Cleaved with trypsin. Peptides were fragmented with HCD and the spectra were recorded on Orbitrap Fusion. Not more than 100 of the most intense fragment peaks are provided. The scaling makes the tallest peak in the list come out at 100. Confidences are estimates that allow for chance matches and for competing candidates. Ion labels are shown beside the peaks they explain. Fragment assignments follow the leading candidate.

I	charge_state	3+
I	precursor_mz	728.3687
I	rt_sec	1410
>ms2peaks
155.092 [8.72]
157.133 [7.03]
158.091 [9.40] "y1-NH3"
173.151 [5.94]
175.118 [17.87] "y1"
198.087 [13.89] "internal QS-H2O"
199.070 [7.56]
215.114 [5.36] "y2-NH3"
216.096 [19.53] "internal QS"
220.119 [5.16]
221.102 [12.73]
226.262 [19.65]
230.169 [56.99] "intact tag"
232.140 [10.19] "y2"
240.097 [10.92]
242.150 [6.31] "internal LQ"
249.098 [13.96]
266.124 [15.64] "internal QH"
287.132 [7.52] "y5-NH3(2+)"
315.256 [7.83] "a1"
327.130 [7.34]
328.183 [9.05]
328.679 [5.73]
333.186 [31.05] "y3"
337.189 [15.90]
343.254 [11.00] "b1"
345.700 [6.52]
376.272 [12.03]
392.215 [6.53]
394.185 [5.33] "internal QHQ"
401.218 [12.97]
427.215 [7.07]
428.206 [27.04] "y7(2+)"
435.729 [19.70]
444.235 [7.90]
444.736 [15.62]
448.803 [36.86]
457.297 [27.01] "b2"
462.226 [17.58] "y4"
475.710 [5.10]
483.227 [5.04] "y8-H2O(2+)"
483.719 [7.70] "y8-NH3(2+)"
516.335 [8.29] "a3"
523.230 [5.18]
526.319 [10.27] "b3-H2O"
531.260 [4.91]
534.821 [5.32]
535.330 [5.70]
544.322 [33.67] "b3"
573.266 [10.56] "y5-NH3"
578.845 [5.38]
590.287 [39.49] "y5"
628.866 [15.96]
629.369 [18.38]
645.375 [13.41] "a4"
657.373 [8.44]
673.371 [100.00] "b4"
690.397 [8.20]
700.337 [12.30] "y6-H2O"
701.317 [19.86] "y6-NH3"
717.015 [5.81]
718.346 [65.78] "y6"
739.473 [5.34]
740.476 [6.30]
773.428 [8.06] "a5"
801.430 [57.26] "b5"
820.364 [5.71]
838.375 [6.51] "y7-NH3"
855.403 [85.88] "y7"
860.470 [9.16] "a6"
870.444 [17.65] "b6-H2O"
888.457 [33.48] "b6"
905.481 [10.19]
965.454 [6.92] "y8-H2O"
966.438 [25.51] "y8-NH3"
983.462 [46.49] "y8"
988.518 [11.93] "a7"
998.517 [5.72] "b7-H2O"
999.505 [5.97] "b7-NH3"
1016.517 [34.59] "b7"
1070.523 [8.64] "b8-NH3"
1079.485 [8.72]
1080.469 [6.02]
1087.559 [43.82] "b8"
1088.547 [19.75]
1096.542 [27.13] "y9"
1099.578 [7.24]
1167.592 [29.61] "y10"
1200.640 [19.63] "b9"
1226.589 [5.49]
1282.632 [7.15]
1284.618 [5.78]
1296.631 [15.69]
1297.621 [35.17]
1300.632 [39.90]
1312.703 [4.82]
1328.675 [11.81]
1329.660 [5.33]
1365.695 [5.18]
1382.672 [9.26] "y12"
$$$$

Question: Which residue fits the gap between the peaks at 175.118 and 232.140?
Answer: The spacing comes out at 57.022. That corresponds to glycine (G), residue mass 57.021.

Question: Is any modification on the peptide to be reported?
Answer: Yes, the peptide bears a TMT 6/10/11-plex tag on the N-terminus.

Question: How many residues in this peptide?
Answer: Residue count: 17.

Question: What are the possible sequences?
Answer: [TMT6plex]-LNSEQSQALQHQQETGR
Match probability: 99%

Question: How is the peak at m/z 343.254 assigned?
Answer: m/z 343.254, ion b1, the first residue (L), charge 1+.

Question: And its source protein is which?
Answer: Envoplakin (EVPL, Q92817), residues 69 to 85.

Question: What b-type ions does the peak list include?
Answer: b1, b2, b3, b4, b5, b6, b7, b8 and b9.